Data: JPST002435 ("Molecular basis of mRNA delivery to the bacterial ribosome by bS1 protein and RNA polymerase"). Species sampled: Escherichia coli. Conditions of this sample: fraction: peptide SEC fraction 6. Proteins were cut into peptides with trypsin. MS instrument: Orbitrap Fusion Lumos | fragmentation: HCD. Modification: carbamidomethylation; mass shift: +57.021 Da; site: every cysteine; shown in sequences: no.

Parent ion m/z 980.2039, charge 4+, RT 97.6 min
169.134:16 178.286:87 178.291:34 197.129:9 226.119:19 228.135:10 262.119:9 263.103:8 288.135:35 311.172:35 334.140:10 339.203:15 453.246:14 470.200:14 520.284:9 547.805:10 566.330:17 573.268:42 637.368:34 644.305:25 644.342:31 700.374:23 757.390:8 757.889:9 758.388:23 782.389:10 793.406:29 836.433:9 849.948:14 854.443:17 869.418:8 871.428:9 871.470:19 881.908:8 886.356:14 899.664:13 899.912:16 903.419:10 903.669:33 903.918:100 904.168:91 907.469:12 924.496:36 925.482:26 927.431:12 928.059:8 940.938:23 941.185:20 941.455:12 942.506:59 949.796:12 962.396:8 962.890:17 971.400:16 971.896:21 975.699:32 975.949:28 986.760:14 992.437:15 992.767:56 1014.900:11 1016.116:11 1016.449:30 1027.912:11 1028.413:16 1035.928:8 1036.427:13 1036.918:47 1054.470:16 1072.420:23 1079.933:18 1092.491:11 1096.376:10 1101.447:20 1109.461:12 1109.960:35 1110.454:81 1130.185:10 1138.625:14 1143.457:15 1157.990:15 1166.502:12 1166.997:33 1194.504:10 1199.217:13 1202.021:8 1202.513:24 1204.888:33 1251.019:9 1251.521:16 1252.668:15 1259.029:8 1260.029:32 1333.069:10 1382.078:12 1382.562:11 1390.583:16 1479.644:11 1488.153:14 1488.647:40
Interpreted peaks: 288.135 [b3-H2O], 311.172 [internal-PVN], 334.140 [internal-FDA], 339.203 [internal-PQL], 453.246 [internal-PQLN], 470.200 [y4], 566.330 [internal-PQLNL], 573.268 [internal-PVNFD], 637.368 [internal-PQLNLA], 644.305 [internal-PVNFDA], 644.342 [b6], 758.388 [b7], 854.443 [b8-NH3], 871.470 [b8], 886.356 [y8], 903.918 [y32(4+)], 904.168 [y32(4+) iso1], 924.496 [b9-H2O], 925.482 [b9-NH3], 942.506 [b9], 962.396 [y17-H2O(2+)], 962.890 [y17-NH3(2+)], 971.400 [y17(2+)], 971.896 [y17(2+) iso1], 975.699 [p-H2O(4+)], 975.949 [p-NH3(4+)], 1027.912 [y18-H2O(2+)], 1028.413 [y18-NH3(2+)], 1036.918 [y18(2+)], 1096.376 [y10], 1101.447 [y19-H2O(2+)], 1110.454 [y19(2+)], 1138.625 [b11], 1157.990 [y20-H2O(2+)], 1166.997 [y20(2+)], 1202.513 [y21(2+)], 1251.019 [y22-H2O(2+)], 1251.521 [y22-NH3(2+)], 1252.668 [b12], 1260.029 [y22(2+)], 1382.078 [y24-NH3(2+)], 1390.583 [y24(2+)], 1479.644 [y26-H2O(2+)], 1488.647 [y26(2+)]
Putative IDs:
1. GTFPQLNLAPVNFDALFMNYLQQQAGEGTEEHQDA with an aluminium ion in place of three protons (+23.958 Da) (unlocalised), probability 40%
Measured neutral mass: 3916.786 Da